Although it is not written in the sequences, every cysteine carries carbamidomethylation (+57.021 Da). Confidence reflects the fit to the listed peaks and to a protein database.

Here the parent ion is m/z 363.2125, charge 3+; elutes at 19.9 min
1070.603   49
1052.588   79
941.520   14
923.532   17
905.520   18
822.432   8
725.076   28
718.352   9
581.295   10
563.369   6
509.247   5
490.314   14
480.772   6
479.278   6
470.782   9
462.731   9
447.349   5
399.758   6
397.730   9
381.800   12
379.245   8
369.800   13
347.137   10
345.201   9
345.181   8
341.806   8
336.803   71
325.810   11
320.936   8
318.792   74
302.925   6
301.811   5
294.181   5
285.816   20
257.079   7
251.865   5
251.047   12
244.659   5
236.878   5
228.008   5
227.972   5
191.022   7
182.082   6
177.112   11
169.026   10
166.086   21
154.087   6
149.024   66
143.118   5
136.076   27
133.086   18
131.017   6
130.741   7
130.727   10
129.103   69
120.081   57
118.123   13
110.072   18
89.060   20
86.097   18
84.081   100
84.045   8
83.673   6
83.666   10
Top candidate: KKIHTGEKF - 99%
PTMs: none
Formula: C50H82N14O13
Theoretical neutral mass: 1086.6186 Da
Matched intensity: 33%
Backbone bonds with an ion: 5 of 8
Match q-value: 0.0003
From protein: Zinc finger protein 43 (ZNF43, P17038)
Neutral mass: 1086.616 Da
Peaks accounted for: 166.09 y1 | 294.18 y2 | 581.30 y5 | 718.35 y6 | 129.10 b2++ | 397.73 b7++ | 941.52 y8-H2O | 490.31 b4-NH3 | 905.52 b8-NH3 | 379.25 internal KIH | 84.05 Imm-E-H2O | 84.08 Imm-K-NH3 | 86.10 Imm-L/I | 110.07 Imm-H | 120.08 Imm-F

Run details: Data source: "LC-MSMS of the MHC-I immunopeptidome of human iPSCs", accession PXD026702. Sample: Homo sapiens. Undigested sample; no protease applied. Note that the instrument was Q Exactive HF.